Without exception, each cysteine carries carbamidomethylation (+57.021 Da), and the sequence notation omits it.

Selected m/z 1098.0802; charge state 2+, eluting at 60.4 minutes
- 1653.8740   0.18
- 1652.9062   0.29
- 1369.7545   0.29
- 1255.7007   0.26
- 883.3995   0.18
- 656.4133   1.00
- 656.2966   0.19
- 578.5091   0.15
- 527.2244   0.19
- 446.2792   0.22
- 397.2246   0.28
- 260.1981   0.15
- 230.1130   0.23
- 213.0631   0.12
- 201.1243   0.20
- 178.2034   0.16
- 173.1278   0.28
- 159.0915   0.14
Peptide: SITQNPWNEENLLPLWLK [possible]
Explained peaks: 159.0915: W immonium; 173.1278: a2; 201.1243: b2; 230.1130: internal TQ; 260.1981: y2; 397.2246: internal PLW; 446.2792: y3; 527.2244: internal PWNE; 656.4133: y5

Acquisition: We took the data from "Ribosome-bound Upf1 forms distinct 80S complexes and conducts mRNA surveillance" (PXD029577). Source organism: Saccharomyces cerevisiae. Sample details: method: Orbitrap Fusion Lumos, C-terminal FLAG tag dataset. Proteins were cut into peptides with trypsin.